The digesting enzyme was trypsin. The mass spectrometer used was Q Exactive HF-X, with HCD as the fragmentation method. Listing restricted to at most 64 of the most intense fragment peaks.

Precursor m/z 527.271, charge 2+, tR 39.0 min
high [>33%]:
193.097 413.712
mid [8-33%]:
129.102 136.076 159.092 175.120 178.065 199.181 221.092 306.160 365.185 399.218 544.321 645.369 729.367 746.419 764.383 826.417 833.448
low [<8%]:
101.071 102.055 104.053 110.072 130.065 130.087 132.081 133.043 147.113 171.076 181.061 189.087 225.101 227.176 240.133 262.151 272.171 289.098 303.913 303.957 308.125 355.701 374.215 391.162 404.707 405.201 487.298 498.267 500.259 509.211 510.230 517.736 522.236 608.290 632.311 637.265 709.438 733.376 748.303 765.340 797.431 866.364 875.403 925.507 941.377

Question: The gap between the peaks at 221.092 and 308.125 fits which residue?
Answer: Observed 87.033, residue mass 87.032, matched to serine (S).

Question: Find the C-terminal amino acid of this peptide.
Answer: Residue: arginine (R).

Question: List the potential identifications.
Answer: GYSTTGLAQR
Probability: 99%

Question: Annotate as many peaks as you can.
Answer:
  101.071 immonium Q
  136.076 immonium Y
  175.120 y1
  193.097 a2
  221.092 b2
  308.125 b3
  374.215 y3
  391.162 b4-H2O
  487.298 y4
  544.321 y5
  645.369 y6
  746.419 y7
  833.448 y8

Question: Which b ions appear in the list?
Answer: b2 and b3.

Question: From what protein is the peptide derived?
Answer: Choline transporter-like protein 4 (Slc44a4, Q91VA1), residues 425 to 434.